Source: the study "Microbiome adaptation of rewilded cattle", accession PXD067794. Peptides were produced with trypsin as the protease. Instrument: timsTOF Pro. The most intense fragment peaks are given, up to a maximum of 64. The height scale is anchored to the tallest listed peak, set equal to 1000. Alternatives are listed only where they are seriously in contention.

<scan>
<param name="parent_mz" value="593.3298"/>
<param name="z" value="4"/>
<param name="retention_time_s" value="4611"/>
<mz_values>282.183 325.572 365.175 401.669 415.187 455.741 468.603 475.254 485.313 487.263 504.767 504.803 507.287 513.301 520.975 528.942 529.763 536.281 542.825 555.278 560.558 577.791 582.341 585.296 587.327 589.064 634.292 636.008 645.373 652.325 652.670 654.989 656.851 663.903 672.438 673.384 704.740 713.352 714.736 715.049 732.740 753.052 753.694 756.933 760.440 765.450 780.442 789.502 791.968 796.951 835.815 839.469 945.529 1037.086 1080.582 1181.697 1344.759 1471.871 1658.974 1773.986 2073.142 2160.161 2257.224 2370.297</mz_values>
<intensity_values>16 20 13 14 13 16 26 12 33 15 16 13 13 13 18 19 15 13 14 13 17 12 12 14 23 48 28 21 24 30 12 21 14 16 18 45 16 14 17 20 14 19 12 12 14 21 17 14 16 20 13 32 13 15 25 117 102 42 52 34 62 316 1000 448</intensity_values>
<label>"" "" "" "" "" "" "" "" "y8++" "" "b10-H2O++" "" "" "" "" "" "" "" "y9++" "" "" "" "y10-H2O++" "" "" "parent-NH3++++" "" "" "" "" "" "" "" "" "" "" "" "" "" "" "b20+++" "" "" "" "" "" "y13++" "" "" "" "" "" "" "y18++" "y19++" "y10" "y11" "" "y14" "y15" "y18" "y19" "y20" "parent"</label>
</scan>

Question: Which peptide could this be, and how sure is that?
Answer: LPSGLEDVSKYPDLVAELLRR - 99%

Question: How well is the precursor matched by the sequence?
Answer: Calculation gives m/z 593.3311, hence an error of -2.3 ppm.